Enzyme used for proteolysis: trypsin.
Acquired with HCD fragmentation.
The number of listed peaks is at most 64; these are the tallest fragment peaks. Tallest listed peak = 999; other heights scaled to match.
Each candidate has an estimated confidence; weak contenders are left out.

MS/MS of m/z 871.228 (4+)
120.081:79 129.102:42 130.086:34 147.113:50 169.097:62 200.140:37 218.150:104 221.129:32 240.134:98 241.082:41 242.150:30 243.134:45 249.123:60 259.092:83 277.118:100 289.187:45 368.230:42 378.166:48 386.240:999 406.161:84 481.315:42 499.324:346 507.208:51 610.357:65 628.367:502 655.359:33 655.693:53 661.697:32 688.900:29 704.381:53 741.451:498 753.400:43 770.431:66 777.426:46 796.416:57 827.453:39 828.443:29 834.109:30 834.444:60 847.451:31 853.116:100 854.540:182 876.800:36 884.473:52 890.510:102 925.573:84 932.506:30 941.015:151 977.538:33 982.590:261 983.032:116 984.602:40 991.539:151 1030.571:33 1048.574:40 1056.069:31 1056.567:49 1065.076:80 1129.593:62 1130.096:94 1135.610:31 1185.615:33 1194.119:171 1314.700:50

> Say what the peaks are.
120.081 → immonium F
129.102 → y1-H2O
130.086 → y1-NH3
147.113 → y1
169.097 → PA internal
200.140 → y2-H2O
218.150 → y2
221.129 → TF-CO internal
240.134 → PAA internal
241.082 → EE-H2O internal
242.150 → LGA internal
243.134 → IE internal
249.123 → TF internal
259.092 → EE internal
277.118 → FE internal
289.187 → y3
368.230 → y4-H2O
378.166 → TFE internal
386.240 → y4
406.161 → FEE internal
499.324 → y5
507.208 → TFEE internal
610.357 → y6-H2O
628.367 → y6
688.900 → b13++
741.451 → y7
753.400 → b20+++
770.431 → b14++
777.426 → b7
796.416 → b21+++
827.453 → b15++
834.109 → b22+++
834.444 → b22+++ isotope
853.116 → b23+++
854.540 → y8
876.800 → b24+++
884.473 → b16++
890.510 → b8
925.573 → y9
932.506 → b17-NH3++
941.015 → b17++
977.538 → b9
982.590 → y10
983.032 → b18-NH3++
991.539 → b18++
1030.571 → b10-H2O
1048.574 → b10
1056.069 → b19-H2O++
1056.567 → b19-NH3++
1065.076 → b19++
1129.593 → b20++
1130.096 → b20++ isotope
1135.610 → b11
1194.119 → b21++

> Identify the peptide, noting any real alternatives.
AVIEHNLLSASKLYNNITFEELGALLEIPAAK [99%]

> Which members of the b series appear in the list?
b7, b8, b9, b10, b11, b13, b14, b15, b16, b17, b18, b19, b20, b21, b22, b23 and b24.